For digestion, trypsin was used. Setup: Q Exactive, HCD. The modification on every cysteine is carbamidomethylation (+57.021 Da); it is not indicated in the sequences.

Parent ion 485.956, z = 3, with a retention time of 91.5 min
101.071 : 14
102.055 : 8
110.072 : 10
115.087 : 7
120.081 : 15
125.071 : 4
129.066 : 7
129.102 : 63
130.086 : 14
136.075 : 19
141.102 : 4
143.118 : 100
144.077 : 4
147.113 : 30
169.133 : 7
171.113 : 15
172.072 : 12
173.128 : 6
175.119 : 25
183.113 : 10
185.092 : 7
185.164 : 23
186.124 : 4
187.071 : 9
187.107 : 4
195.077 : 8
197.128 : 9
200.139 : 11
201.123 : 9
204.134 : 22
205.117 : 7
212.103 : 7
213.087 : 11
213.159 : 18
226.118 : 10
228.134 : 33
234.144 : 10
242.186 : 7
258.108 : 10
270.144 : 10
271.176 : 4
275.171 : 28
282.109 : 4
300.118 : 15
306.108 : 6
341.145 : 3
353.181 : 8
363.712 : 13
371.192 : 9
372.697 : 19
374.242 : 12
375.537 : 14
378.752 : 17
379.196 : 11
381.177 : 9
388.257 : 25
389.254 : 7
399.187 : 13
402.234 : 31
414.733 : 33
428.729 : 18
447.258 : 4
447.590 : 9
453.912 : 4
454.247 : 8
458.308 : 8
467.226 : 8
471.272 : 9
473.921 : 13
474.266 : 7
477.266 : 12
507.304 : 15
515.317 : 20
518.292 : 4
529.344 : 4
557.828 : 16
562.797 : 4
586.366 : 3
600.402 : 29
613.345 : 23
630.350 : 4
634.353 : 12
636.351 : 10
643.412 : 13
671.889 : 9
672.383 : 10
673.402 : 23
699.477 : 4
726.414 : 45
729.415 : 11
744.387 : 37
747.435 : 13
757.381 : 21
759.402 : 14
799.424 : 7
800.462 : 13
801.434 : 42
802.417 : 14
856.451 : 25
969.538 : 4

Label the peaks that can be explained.
- y1+, 147.113
- y2+, 204.134
- y3+, 275.171
- y4+, 388.257
- y6+, 600.402
- y7+, 699.477
- y12++, 671.889
- b2+, 242.186
- b6+, 757.381
- b6++, 379.196
- b7+, 856.451
- b7++, 428.729
- b8+, 969.538
- y1-H2O+, 129.102
- y1-NH3+, 130.086
- y2-H2O+, 186.124
- y2-NH3+, 187.107
- imm. E, 102.055

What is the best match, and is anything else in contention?
IKRDDEVIVIAGK, probability 99%

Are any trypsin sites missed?
The missed-cleavage count is 2, with no cut after K2 and R3.

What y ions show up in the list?
y1, y2, y3, y4, y6, y7 and y12.

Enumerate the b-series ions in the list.
b2, b6, b7 and b8.